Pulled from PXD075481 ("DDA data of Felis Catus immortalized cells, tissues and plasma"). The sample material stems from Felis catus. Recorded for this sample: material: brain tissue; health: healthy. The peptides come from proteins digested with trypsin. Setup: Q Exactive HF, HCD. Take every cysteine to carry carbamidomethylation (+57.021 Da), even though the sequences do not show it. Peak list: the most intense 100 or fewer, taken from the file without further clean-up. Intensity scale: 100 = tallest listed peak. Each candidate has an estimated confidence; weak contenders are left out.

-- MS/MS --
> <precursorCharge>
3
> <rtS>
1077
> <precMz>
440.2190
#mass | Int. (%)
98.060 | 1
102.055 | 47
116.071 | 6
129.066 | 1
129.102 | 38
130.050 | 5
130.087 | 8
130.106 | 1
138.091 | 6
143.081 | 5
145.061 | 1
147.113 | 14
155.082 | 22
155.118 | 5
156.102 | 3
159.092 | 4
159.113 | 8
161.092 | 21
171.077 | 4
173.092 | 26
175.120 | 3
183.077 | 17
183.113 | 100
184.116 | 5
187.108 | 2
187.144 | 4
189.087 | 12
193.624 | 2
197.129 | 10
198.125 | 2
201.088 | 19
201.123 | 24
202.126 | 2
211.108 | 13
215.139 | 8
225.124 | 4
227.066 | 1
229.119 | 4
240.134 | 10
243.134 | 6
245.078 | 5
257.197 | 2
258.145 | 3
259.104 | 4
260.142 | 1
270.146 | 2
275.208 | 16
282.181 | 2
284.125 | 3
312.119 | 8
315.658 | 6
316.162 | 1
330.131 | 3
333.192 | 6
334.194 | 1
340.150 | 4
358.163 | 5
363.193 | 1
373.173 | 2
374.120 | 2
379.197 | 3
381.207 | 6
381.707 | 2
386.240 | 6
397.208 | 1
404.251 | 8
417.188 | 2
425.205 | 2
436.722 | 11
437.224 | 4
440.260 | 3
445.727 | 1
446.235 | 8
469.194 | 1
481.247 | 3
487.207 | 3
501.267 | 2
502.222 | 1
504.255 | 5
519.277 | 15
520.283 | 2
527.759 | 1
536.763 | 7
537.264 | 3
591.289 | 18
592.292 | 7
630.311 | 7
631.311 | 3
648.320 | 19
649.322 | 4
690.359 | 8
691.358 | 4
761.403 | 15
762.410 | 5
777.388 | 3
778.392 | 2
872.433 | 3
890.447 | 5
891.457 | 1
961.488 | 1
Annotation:
147.113,y1
275.208,y2
404.251,y3
519.277,y4
260.142,y4++
648.320,y5
761.403,y6
381.207,y6++
890.447,y7
445.727,y7++
961.488,y8
481.247,y8++
229.119,b2
358.163,b3
129.102,y1-H2O
130.087,y1-NH3
257.197,y2-H2O
386.240,y3-H2O
193.624,y3-H2O++
501.267,y4-H2O
630.311,y5-H2O
315.658,y5-H2O++
872.433,y7-H2O
436.722,y7-H2O++
536.763,y9-H2O++
211.108,b2-H2O
340.150,b3-H2O
102.055,a1
201.123,a2
312.119,internal EAE-H2O
330.131,internal EAE
373.173,internal DEK
374.120,internal EDE
487.207,internal ELED
130.106,y1-H2O M+1
202.126,a2 M+1
316.162,y5-H2O++ M+1
381.707,y6++ M+1
437.224,y7-H2O++ M+1
520.283,y4 M+1
537.264,y9-H2O++ M+1
631.311,y5-H2O M+1
649.322,y5 M+1
762.410,y6 M+1
891.457,y7 M+1
Likeliest peptide: EVEAELEDEKK - 0.99
Chemical formula: C55H91N13O24; Error: +3.9 ppm; Share of listed intensity explained: 45%; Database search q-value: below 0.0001; From protein: Myosin-9 (MYH9, A0ABI7YXZ1); Location: 1614-1624; Observed mass: 1317.635 Da; Order taken from the database: E1-V2
Another precursor seems to contribute: TSVSGNWK, charge 2, m/z 439.72; its peaks: b2 189.087, y2 333.192, y4 504.255, y5 591.289, y6 690.359, y7 777.388